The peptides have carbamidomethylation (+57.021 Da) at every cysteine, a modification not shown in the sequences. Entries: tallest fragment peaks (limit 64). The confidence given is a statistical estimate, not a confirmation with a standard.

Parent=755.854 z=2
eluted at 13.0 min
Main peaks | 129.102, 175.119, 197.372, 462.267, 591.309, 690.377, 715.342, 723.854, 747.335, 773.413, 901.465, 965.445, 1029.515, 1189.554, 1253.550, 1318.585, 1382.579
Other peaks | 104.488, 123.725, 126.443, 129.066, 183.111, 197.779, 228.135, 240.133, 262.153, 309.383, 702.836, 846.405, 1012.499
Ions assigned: y1+ (175.12), y2+ (262.15), y4+ (462.27), y5+ (591.31), y6+ (690.38), y10+ (1253.55), y7-CH4SO+ (773.41), y10-CH4SO+ (1189.55), b2-H2O+ (240.13), b11-H2O+ (1318.59), precursor-CH4SO++ (723.85), precursor-NH3++ (747.34)
Best match: KECQQM(ox)VESLSR [confident, 99%]
Modified residues: oxidation on M6 | Calculated monoisotopic mass: 1509.6916 Da | Explained intensity: 56% | Protein match: Vacuolar protein sorting-associated protein 1 (SMACR_04485, A0A8S8ZX08) | Protein's organism: Sordaria macrospora | Observed mass: 1509.693 Da | Order taken from the database: K1-E2, C3-M6, S9-L10

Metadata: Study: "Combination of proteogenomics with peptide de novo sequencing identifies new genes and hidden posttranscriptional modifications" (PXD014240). The sample comes from Sordaria macrospora. Sample details: strain: R19027 (wild type); genotype: wild type; genome: PRJNA391581; material: mycelium; time: 7 days; medium: BMM liquid medium; method: trypsin digestion, pH 8. The proteins were cleaved with trypsin.